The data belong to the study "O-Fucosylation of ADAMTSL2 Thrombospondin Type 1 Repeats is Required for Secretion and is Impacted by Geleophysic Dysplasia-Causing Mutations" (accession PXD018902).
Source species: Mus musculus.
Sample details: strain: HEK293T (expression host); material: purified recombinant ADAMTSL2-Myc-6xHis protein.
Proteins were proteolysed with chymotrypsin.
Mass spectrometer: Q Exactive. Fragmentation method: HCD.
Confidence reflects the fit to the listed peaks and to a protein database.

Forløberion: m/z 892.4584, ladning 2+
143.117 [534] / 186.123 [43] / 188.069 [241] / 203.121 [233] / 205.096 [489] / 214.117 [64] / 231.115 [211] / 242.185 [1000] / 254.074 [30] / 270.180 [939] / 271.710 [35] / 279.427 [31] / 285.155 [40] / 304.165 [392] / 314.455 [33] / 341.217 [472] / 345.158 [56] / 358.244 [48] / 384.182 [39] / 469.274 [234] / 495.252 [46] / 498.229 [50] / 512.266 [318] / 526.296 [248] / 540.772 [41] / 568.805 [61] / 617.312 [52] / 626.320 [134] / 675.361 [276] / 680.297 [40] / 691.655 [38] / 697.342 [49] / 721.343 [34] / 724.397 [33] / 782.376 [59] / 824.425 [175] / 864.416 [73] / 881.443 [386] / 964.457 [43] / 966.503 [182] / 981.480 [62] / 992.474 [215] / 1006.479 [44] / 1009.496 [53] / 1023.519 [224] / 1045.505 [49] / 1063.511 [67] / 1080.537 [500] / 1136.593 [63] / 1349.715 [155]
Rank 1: [+57.0215]-IVAQGPTNQGLNVMVW (prob. 70%)
Measured neutral mass: 1782.902 Da
Ion assignments: 242.185 is a2 | 270.180 is b2 | 143.117 is a1 | 205.096 is y1 | 341.217 is b3 | 304.165 is y2 | 526.296 is b5 | 469.274 is b4 | 203.121 is internal VM-CO | 1023.519 is b10 | 231.115 is internal VM | 966.503 is b9 | 1349.715 is b13 | 214.117 is internal NV | 1136.593 is b11 | 345.158 is internal NVM | 498.229 is internal PTNQG | 186.123 is internal NV-CO | 285.155 is internal GLN | 724.397 is b7